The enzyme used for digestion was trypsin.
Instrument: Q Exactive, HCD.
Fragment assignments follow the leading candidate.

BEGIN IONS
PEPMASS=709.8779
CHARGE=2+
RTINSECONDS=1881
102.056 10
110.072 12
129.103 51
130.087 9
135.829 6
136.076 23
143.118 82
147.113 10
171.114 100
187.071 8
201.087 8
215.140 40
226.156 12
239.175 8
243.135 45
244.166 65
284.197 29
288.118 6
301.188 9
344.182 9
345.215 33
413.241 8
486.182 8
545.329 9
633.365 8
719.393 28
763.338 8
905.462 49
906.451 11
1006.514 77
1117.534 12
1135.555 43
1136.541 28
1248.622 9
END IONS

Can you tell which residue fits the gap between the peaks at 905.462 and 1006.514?
Gap 101.052: threonine (T), residue mass 101.048.

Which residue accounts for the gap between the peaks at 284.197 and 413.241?
Spacing 129.044 -> glutamate (E), residue mass 129.043.

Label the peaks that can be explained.
b2+ at 171.114, a2+ at 143.118, y10+ at 1006.514, y2+ at 244.166, y1-H2O+ at 129.103, y9+ at 905.462, IE internal at 243.135, y11+ at 1135.555, IT internal at 215.140, y3+ at 345.215, b3+ at 284.197, y7+ at 719.393, y11-H2O+ at 1117.534, y2-H2O+ at 226.156, Imm-E at 102.056, y1+ at 147.113, y1-NH3+ at 130.087, y5+ at 545.329, IET internal at 344.182, y12+ at 1248.622, b4+ at 413.241, GE internal at 187.071, ETG internal at 288.118

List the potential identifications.
AVIETGESSSITPK
How sure: confident, 99%

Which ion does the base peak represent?
You are looking at b2+ at m/z 171.114, which corresponds to the first 2 residues (AV), charge 1+.

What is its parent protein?
TROVE domain-containing protein (DDB_G0281913, Q54T94), residues 479 to 492.

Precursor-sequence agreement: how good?
The calculated m/z is 709.8723, so the error is +7.9 ppm.